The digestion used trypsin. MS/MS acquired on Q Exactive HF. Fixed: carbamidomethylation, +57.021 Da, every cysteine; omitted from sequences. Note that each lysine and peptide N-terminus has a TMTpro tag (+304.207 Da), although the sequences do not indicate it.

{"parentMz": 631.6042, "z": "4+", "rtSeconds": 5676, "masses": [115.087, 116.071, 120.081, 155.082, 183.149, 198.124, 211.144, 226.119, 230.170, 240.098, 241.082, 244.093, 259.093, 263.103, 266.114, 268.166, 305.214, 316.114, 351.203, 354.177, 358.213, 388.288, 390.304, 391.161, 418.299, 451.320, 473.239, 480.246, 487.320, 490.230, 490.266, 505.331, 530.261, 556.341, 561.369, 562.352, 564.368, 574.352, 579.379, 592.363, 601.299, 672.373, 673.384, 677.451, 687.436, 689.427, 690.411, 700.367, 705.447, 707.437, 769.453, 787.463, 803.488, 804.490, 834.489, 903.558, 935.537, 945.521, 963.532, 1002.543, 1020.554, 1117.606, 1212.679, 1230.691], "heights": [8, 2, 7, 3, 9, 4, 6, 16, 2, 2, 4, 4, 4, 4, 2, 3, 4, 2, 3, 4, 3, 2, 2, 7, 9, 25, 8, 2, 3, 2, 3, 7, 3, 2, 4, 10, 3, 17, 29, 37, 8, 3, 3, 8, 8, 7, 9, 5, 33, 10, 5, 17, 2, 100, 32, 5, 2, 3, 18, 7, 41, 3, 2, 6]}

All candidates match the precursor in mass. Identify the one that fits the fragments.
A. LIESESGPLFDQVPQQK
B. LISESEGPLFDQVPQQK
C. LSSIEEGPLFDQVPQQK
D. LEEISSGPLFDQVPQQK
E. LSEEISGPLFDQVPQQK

Answer: C
Matched b and y ions: 10 for A, 11 for B, 14 for C, 10 for D and 12 for E.

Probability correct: 99%
Peak assignments: imm. F = 120.081; GP internal = 155.082; PL-CO internal = 183.149; PQ-CO internal = 198.124; PL internal = 211.144; PQ internal = 226.119; EE-H2O internal = 241.082; DQ internal = 244.093; EE internal = 259.093; FD internal = 263.103; GPL internal = 268.166; whole tag = 305.214; EEG internal = 316.114; PQQ internal = 354.177; PLF internal = 358.213; a(1) = 390.304; FDQ internal = 391.161; b(1) = 418.299; y(1) = 451.320; PLFD internal = 473.239; b(2)-H2O = 487.320; FDQV internal = 490.230; b(2) = 505.331; y(2)-H2O = 561.369; y(2)-NH3 = 562.352; a(3) = 564.368; b(3)-H2O = 574.352; y(2) = 579.379; b(3) = 592.363; PLFDQ internal = 601.299; a(4) = 677.451; b(4)-H2O = 687.436; y(3)-H2O = 689.427; y(3)-NH3 = 690.411; PLFDQV internal = 700.367; b(4) = 705.447; y(3) = 707.437; y(4)-NH3 = 787.463; y(4) = 804.490; b(5) = 834.489; y(5) = 903.558; a(6) = 935.537; b(6)-H2O = 945.521; b(6) = 963.532; b(7)-H2O = 1002.543; b(7) = 1020.554; b(8) = 1117.606; b(9)-H2O = 1212.679; b(9) = 1230.691